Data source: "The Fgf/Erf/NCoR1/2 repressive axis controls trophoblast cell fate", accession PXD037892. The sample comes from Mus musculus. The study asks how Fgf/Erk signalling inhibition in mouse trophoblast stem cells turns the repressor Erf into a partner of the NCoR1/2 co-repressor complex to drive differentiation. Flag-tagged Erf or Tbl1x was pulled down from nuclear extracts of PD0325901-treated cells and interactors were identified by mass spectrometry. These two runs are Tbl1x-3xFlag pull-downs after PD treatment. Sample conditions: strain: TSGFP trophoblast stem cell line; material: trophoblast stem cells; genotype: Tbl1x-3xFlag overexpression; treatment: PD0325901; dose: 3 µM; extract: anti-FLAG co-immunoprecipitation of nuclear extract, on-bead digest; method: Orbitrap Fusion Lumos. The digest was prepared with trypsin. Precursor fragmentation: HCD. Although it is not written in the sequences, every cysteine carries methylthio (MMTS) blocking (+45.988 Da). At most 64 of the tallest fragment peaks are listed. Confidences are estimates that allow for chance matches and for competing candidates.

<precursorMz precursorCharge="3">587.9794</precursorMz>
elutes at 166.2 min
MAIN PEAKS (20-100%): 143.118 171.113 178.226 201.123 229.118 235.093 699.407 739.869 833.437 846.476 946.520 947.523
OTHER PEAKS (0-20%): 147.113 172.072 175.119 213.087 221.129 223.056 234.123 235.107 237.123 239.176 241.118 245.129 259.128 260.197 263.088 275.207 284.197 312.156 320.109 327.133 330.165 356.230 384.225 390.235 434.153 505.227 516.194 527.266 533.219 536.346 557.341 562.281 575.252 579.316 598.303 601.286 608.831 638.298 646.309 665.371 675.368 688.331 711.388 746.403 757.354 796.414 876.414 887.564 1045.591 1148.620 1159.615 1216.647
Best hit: GLLCLGNVISALGDDKK (prob. 99%)
Theoretical neutral mass: 1760.9165 Da | Error: -0.1 ppm | Bond coverage: 13 of 16 | Protein match: Chromosome-associated kinesin KIF4 (Kif4, P33174) | Protein positions: 267-283 | Species: Mus musculus
Interpreted peaks: {"y1": 147.113, "y2": 275.207, "y3": 390.235, "y5": 562.281, "y6": 675.368, "y7": 746.403, "y8": 833.437, "y9": 946.520, "y10": 1045.591, "y12": 1216.647, "y12^2": 608.831, "y13^2": 665.371, "y14^2": 739.869, "y15^2": 796.414, "b2": 171.113, "b3": 284.197, "a2": 143.118, "int CLG": 320.109, "int LGNV": 384.225, "int CLGN": 434.153}
Likely interfering peptide: DLTFYYLIK, 2+, precursor 588.32. Ions: b2 229.118, y2 260.197, b3 330.165, y4 536.346, y5 699.407, y6 846.476, y7 947.523